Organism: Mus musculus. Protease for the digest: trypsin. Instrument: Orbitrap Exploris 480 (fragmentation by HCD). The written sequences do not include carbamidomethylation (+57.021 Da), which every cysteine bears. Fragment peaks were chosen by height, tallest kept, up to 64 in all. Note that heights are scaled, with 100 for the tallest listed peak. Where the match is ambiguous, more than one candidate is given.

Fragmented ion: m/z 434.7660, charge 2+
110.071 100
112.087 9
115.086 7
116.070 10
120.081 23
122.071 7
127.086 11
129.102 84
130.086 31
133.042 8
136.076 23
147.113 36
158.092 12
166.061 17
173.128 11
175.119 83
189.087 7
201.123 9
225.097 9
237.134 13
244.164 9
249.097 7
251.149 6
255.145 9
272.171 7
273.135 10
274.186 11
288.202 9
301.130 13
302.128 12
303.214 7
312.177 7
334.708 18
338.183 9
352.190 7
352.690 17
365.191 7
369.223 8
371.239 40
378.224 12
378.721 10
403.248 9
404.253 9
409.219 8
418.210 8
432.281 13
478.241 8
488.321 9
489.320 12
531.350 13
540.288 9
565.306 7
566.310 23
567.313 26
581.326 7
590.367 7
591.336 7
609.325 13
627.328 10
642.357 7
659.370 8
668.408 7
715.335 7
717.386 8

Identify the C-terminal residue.
K, lysine.

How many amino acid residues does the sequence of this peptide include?
It contains 8 residues.

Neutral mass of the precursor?
A neutral mass of 867.517 Da follows from (m/z − 1.00728) × 2.

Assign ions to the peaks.
y1+ at 147.11 | y4+ at 432.28 | y5+ at 531.35 | y6+ at 668.41 | y6++ at 334.71 | y7++ at 378.22 | b2+ at 201.12 | b3+ at 338.18 | y1-H2O+ at 129.10 | y1-NH3+ at 130.09 | y7-H2O++ at 369.22 | a2+ at 173.13 | internal-HVTA at 409.22 | H immonium at 110.07

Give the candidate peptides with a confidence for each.
- LSHVTALK | high